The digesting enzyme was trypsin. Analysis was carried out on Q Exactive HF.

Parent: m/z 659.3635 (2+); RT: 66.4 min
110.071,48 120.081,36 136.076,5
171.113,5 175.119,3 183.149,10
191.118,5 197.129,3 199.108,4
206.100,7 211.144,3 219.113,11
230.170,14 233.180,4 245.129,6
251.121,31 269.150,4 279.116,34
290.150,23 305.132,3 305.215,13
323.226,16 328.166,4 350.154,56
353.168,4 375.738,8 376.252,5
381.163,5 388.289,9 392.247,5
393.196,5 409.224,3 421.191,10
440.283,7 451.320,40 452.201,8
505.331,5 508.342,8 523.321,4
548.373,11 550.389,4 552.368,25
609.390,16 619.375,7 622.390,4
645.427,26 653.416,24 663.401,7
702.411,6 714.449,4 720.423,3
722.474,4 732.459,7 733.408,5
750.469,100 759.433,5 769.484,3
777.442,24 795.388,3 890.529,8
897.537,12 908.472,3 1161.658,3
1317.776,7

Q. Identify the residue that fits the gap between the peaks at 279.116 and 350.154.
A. Here the gap is 71.038, a match for alanine (A) with its residue mass of 71.037.

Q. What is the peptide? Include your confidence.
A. MFAAFPTTK[TMTpro] 0.99

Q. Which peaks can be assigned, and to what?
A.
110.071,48 [?] 120.081,36 [immonium F] 136.076,5 [?]
171.113,5 [int PT-CO] 175.119,3 [?] 183.149,10 [?]
191.118,5 [int FA-CO] 197.129,3 [?] 199.108,4 [int PT]
206.100,7 [?] 211.144,3 [?] 219.113,11 [int FA]
230.170,14 [?] 233.180,4 [?] 245.129,6 [int FP]
251.121,31 [a2] 269.150,4 [?] 279.116,34 [b2]
290.150,23 [int FAA] 305.132,3 [?] 305.215,13 [tag ion]
323.226,16 [?] 328.166,4 [?] 350.154,56 [b3]
353.168,4 [?] 375.738,8 [y4^2] 376.252,5 [?]
381.163,5 [?] 388.289,9 [?] 392.247,5 [?]
393.196,5 [a4] 409.224,3 [?] 421.191,10 [b4]
440.283,7 [?] 451.320,40 [y1] 452.201,8 [?]
505.331,5 [?] 508.342,8 [?] 523.321,4 [?]
548.373,11 [?] 550.389,4 [?] 552.368,25 [y2]
609.390,16 [?] 619.375,7 [?] 622.390,4 [?]
645.427,26 [?] 653.416,24 [y3] 663.401,7 [?]
702.411,6 [?] 714.449,4 [?] 720.423,3 [?]
722.474,4 [?] 732.459,7 [y4-H2O] 733.408,5 [?]
750.469,100 [y4] 759.433,5 [?] 769.484,3 [?]
777.442,24 [?] 795.388,3 [?] 890.529,8 [?]
897.537,12 [y5] 908.472,3 [?] 1161.658,3 [?]
1317.776,7 [?]